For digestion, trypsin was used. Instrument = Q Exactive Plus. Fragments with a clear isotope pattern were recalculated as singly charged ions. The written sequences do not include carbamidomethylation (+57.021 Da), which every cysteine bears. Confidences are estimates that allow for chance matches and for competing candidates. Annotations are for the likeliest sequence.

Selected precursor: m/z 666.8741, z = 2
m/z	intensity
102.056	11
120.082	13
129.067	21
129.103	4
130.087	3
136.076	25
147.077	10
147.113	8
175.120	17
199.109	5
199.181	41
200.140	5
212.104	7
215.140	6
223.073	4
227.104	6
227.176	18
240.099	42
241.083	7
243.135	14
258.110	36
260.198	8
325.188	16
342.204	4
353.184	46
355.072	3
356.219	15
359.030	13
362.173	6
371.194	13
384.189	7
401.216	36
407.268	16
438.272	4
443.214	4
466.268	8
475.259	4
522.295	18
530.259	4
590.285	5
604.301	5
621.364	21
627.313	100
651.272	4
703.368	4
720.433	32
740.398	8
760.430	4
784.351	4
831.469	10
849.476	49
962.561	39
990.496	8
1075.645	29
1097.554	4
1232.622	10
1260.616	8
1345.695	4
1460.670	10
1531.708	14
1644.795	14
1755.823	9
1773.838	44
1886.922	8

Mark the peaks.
{"y1 +K": 147.113, "y2 +L": 260.198, "y3 +F": 407.268, "y4 +D": 522.295, "y5 +V": 621.364, "y6 +V": 720.433, "y7 +E": 849.476, "y8 +L": 962.561, "y9 +L": 1075.645, "b2 +EQ": 258.110, "b3 +L": 371.194, "y1-H2O": 129.103, "y1-NH3": 130.087, "y7-H2O": 831.469, "b2-H2O": 240.099, "b2-NH3": 241.083, "b3-H2O": 353.184, "b4-H2O": 466.268, "a1": 102.056, "int(LL-CO)": 199.181, "int(LE-CO)": 215.140, "int(LL)": 227.176, "int(LE)": 243.135, "int(LEV)": 342.204, "int(LLE)": 356.219, "int(VDF)": 362.173, "int(EVVD)": 443.214, "int(VDFL)": 475.259, "immonium F": 120.082}

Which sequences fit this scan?
* EQLLEVVDFLK | very strong

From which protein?
NADH-quinone oxidoreductase subunit C/D (nuoC, A0A427KSL8), residues 55 to 65; number of other genes with the same peptide: 1.

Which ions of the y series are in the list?
y1, y2, y3, y4, y5, y6, y7, y8 and y9.

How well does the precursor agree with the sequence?
Calculation gives m/z 666.8741, hence an error of 0.0 ppm.